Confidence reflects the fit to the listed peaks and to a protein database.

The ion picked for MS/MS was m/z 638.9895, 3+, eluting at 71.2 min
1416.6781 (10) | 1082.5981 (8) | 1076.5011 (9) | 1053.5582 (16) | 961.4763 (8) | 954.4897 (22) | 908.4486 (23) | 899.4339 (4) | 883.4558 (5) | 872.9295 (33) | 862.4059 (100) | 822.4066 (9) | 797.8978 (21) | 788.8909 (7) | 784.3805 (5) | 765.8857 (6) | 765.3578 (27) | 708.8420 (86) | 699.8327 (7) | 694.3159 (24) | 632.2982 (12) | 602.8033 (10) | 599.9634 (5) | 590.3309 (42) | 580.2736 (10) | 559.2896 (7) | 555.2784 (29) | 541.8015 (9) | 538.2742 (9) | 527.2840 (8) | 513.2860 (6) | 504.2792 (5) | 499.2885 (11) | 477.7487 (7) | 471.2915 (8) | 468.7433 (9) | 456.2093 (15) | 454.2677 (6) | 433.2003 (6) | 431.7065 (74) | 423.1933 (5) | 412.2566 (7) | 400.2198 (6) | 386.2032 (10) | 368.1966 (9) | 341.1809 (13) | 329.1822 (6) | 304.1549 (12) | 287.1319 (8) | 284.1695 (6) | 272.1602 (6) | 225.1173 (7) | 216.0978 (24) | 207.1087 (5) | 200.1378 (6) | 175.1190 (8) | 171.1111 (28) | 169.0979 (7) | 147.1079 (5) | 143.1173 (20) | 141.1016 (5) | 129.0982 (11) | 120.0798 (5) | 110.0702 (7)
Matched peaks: 175.1190 [y1 +R], 433.2003 [y3 +EE], 580.2736 [y4 +F], 694.3159 [y5 +N], 765.3578 [y6 +A], 862.4059 [y7 +P], 431.7065 [y7^2+], 961.4763 [y8 +V], 1076.5011 [y9 +D], 602.8033 [y10^2+ +K], 1416.6781 [y12 +PD], 708.8420 [y12^2+], 822.4066 [y14^2+ +NI], 872.9295 [y15^2+ +T], 908.4486 [y16^2+ +A], 171.1111 [b2 +VA], 272.1602 [b3 +T], 386.2032 [b4 +N], 499.2885 [b5 +I], 954.4897 [b9], 477.7487 [b9^2+], 1053.5582 [b10 +V], 527.2840 [b10^2+], 287.1319 [y2-NH3], 423.1933 [y7-NH3^2+], 699.8327 [y12-H2O^2+], 368.1966 [b4-H2O], 468.7433 [b9-H2O^2+], 797.8978 [b15-NH3^2+], 143.1173 [a2], 471.2915 [a5], 141.1016 [PA-CO internal], 169.0979 [PA internal], 216.0978 [TN internal], 329.1822 [TNI internal], 341.1809 [PDK internal], 400.2198 [ATNI internal], 454.2677 [IPDK internal], 456.2093 [PDKD internal], 555.2784 [PDKDV internal], 120.0798 [immonium F]
Sequence: VATNIPDKDVPANFEER
Confidence: firm, 99%
Modifications: none; Chemical formula: C83H131N23O29; Mass error: -0.9 ppm; Protein match: Macrophage migration inhibitory factor (HPBE_LOCUS13691, A0A183FYG9); Position in protein: 6-22; Protein's organism: Heligmosomoides polygyrus

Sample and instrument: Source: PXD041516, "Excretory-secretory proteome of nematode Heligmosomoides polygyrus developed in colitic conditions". The sample is from Heligmosomoides polygyrus bakeri. Digestion enzyme: trypsin. Measured on LTQ Orbitrap Elite.